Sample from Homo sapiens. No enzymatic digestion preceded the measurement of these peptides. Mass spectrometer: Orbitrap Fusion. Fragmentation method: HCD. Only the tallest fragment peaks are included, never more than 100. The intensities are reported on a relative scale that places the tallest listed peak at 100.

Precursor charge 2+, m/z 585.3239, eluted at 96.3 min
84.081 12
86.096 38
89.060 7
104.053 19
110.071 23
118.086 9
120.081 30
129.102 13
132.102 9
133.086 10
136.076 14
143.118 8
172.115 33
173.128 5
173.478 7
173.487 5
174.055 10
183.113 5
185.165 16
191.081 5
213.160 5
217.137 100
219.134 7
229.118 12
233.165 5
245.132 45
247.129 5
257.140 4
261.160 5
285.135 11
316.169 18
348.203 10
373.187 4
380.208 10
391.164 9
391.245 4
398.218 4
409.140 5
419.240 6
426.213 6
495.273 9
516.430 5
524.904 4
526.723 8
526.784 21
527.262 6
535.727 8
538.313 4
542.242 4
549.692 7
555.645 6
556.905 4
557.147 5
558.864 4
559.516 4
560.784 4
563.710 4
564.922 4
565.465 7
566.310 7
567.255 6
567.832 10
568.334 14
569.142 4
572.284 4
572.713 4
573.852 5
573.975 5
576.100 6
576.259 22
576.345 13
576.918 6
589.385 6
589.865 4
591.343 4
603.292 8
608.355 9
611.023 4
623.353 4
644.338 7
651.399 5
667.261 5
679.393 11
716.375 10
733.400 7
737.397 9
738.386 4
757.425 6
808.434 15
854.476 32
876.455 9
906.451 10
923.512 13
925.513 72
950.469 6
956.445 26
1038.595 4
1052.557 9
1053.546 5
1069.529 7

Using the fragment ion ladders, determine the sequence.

Precursor record: m/z 585.3239 | charge 2+ | neutral mass 1168.633 Da.

Reading the y ions from the C-terminus, with water plus a proton (19.018) as the start:
y1 118.086: +99.068 = V
y2 247.129: +129.043 = E
y ion 644.338: +397.209 = an unassigned stretch
y ion 757.425: +113.087 = L/I
y ion 854.476: +97.051 = P
y ion 925.513: +71.037 = A
y ion 1038.595: +113.082 = L/I
How far from the last y ion to MH+? 131.05 = M

b series read N-terminus first; origin at a proton (1.007):
b2 245.132: +244.125 = possibly F + P, or L/I + M
b3 316.169: +71.037 = A
b ion 923.512: +607.343 = an unassigned stretch
b ion 1052.557: +129.045 = E
The last b ion falls 99.07 short of MH+ minus water, which corresponds to V

Result: MLAPL(397.209 Da)EV, incomplete where a mass is shown. Read L as L or I.

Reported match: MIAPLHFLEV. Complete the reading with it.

- HFL: calculated 397.211, observed 397.209
The whole peptide comes to 1168.631 Da, against 1168.633 measured.

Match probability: 99%
Explained peaks: {"imm. L/I": 86.096, "imm. M": 104.053, "imm. H": 110.071, "y(1)": 118.086, "imm. F": 120.081, "a(2)": 217.137, "y(2)-H2O": 229.118, "FL-CO internal": 233.165, "b(2)": 245.132, "y(2)": 247.129, "HF-CO internal": 257.140, "FL internal": 261.160, "HF internal": 285.135, "b(3)": 316.169, "PLH internal": 348.203, "LHF internal": 398.218, "APLH internal": 419.240, "PLHF internal": 495.273, "b(9) 2+": 526.784, "HFLE internal": 527.262, "PLHFL internal": 608.355, "y(5)": 644.338, "PLHFLE internal": 737.397, "y(6)": 757.425, "y(7)": 854.476, "b(8)": 923.512, "y(8)": 925.513, "y(9)": 1038.595, "b(9)": 1052.557}